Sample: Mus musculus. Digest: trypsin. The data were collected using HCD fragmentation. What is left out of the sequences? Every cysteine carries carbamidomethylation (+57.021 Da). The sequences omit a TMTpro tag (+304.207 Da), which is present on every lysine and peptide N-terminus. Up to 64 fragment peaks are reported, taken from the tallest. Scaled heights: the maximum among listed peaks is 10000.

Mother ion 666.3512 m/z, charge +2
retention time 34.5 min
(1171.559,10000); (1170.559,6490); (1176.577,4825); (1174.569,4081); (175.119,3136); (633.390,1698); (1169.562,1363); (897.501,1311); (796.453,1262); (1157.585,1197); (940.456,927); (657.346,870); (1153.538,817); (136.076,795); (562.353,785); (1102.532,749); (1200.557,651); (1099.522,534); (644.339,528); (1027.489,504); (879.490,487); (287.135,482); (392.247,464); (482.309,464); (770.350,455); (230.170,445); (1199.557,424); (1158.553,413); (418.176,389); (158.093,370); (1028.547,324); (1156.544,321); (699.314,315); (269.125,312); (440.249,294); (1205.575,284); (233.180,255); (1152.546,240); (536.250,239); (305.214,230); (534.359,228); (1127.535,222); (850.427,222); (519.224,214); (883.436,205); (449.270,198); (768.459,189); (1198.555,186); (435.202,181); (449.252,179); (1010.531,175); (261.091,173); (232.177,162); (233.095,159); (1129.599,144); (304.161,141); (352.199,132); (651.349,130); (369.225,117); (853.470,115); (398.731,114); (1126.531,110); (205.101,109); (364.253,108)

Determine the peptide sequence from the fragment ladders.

From precursor m/z 666.3512 and charge 2+, the neutral mass comes to 1330.688 Da.

Take water plus a proton (19.018) as the start and read the y series from the C-terminus:
y1 175.119: +156.101 = R
y2 304.161: +129.042 = E
y3 435.202: +131.041 = M
y4 536.250: +101.048 = T
y5 699.314: +163.064 = Y
y6 770.350: +71.036 = A
y7 883.436: +113.086 = L/I
y8 940.456: +57.020 = G
Beyond the last y ion, up to the whole peptide (MH+): 391.24 = S with the terminal +304.21

Series: b; read from: N-terminus; start: a proton (1.007):
b1 392.247: +391.240 = S with the terminal +304.21
b2 449.270: +57.023 = G
b3 562.353: +113.083 = L/I
b4 633.390: +71.037 = A
b5 796.453: +163.063 = Y
b6 897.501: +101.048 = T
b7 1028.547: +131.046 = M
b8 1157.585: +129.038 = E
Interval from the last b ion to the full peptide (MH+ less H2O): 156.10 = R

We match the spectrum to SGLAYTMER, calculated mass 1330.688 Da. The mass differences alone cannot distinguish L from I.

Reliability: high
Ions assigned: y1+ (175.119) | y2+ (304.161) | y3+ (435.202) | y4+ (536.250) | y5+ (699.314) | y6+ (770.350) | y7+ (883.436) | y8+ (940.456) | b1+ (392.247) | b2+ (449.270) | b3+ (562.353) | b4+ (633.390) | b5+ (796.453) | b6+ (897.501) | b7+ (1028.547) | b8+ (1157.585) | y1-NH3+ (158.093) | y2-NH3+ (287.135) | y3-NH3+ (418.176) | y4-NH3+ (519.224) | b6-H2O+ (879.490) | b7-H2O+ (1010.531) | a1+ (364.253) | a3+ (534.359) | a5+ (768.459) | precursor-H2O++ (657.346) | Imm-Y (136.076) | tag ion (305.214)